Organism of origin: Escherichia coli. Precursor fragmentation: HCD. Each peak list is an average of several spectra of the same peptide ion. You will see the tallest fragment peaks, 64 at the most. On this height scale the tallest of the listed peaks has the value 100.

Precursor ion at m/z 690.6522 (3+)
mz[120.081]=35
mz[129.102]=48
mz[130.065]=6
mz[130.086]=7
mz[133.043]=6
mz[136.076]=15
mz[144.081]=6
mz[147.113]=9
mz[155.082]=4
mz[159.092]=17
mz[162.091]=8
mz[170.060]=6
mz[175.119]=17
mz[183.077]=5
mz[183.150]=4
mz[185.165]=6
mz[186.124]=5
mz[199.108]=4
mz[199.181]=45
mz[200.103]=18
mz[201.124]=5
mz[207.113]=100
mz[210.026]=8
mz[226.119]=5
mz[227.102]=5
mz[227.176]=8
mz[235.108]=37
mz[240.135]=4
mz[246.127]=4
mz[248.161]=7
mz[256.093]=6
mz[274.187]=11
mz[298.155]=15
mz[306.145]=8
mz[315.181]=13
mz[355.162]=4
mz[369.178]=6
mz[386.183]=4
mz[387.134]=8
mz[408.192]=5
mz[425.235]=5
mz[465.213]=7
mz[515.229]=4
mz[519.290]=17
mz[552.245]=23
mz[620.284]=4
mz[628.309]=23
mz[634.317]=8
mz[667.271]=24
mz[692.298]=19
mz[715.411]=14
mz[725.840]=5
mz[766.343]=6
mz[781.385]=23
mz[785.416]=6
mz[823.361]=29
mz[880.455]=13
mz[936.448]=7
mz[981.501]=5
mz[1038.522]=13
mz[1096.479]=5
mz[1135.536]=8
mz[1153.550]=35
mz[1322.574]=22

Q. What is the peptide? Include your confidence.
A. SFAQWKPEC[Carbamidomethyl]IGVDSGC[Carbamidomethyl]TK
Certainty: confident
Other candidates: none

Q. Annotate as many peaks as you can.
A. 120.08 = immonium F, 129.10 = y1-H2O, 130.09 = y1-NH3, 133.04 = immonium C(cam), 147.11 = y1, 159.09 = immonium W, 199.11 = internal PE-CO, 200.10 = internal AQ, 207.11 = a2, 227.10 = internal PE, 235.11 = b2, 248.16 = y2, 306.15 = b3, 315.18 = internal WK, 386.18 = internal AQW, 387.13 = internal PEC[Carbamidomethyl], 408.19 = y3, 465.21 = y4, 515.23 = internal KPEC[Carbamidomethyl], 552.25 = y5, 620.28 = b5, 667.27 = y6, 725.84 = y13²⁺, 766.34 = y7, 823.36 = y8, 936.45 = y9, 1096.48 = y10, 1322.57 = y12

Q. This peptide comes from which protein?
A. Kdo(2)-lipid A phosphoethanolamine 7''-transferase (eptB, P37661), residues 410 to 427.

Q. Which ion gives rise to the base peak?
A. The ion a2 gives the peak at m/z 207.113; it corresponds to the first 2 residues (SF), charge 1+, minus CO.

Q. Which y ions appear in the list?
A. y1, y2, y3, y4, y5, y6, y7, y8, y9, y10, y12 and y13.